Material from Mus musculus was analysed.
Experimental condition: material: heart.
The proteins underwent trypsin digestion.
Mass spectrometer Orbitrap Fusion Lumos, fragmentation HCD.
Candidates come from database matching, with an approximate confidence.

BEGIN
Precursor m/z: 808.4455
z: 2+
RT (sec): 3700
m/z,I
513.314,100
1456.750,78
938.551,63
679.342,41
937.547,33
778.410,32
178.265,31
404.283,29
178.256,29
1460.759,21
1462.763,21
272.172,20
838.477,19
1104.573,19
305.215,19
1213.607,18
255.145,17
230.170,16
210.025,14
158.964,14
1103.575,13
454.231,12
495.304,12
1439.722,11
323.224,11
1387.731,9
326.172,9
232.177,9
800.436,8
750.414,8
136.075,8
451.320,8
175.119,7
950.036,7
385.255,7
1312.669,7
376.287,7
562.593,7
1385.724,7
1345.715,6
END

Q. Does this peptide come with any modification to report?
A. Yes, modified as follows: a TMTpro tag on the N-terminus and carbamidomethylation on C2.

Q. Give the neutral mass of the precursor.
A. 1614.876 Da, obtained as 2 × (m/z − 1.00728).

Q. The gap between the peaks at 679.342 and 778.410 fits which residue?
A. The two peaks differ by 99.068; this matches valine (V), residue mass 99.068.

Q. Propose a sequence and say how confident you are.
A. (+304.21)-VC(+57.02)DVPLDQLPR
Assignment confidence: 99%
Lower-ranked matches: none in contention

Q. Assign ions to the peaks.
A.
  175.119 y(1)
  255.145 y(2)-NH3
  272.172 y(2)
  305.215 tag ion
  326.172 internal-PLD
  376.287 a(1)
  385.255 y(3)
  404.283 b(1)
  454.231 internal-PLDQ
  495.304 y(4)-H2O
  513.314 y(4)
  679.342 b(3)
  750.414 a(4)
  778.410 b(4)
  838.477 y(7)
  937.547 y(8)
  1103.575 b(7)

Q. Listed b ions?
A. b1, b3, b4 and b7.

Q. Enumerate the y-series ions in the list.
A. y1, y2, y3, y4, y7 and y8.

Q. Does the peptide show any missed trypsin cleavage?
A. No missed cleavages.

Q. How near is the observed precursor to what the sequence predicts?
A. Calculated m/z 808.4435 implies an error of +2.5 ppm.